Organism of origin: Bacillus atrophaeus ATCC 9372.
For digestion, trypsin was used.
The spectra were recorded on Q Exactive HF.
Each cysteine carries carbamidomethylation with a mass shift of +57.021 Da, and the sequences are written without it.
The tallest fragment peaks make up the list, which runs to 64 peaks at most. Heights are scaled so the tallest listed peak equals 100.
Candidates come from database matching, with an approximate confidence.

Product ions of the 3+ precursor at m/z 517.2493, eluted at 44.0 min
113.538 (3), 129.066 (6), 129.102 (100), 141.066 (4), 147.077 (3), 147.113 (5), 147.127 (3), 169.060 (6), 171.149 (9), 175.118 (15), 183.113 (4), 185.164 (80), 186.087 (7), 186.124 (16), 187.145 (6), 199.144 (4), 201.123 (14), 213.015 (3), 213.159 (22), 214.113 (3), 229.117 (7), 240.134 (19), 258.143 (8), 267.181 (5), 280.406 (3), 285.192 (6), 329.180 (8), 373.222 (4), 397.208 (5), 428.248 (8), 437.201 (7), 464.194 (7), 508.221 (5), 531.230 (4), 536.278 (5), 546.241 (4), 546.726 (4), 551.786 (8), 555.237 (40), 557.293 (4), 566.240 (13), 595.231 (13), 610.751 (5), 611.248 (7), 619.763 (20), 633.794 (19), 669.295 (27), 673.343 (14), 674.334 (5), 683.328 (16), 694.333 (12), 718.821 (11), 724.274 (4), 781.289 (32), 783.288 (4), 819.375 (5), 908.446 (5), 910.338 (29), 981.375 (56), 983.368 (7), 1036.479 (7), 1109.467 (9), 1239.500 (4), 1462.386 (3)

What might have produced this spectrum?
{"IVVEKAEGEMCER": "99%"}

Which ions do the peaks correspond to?
175.118 [y_1] | 464.194 [y_3] | 595.231 [y_4] | 724.274 [y_5] | 781.289 [y_6] | 910.338 [y_7] | 981.375 [y_8] | 1109.467 [y_9] | 555.237 [y_9^2+] | 619.763 [y_10^2+] | 669.295 [y_11^2+] | 718.821 [y_12^2+] | 213.159 [b_2] | 546.726 [y_9-NH3^2+] | 610.751 [y_10-H2O^2+] | 611.248 [y_10-NH3^2+] | 185.164 [a_2] | 171.149 [internal VV-CO] | 199.144 [internal VV] | 201.123 [internal VE-CO] | 229.117 [internal VE] | 240.134 [internal EK-H2O] | 258.143 [internal EK] | 329.180 [internal EKA] | 428.248 [internal VEKA]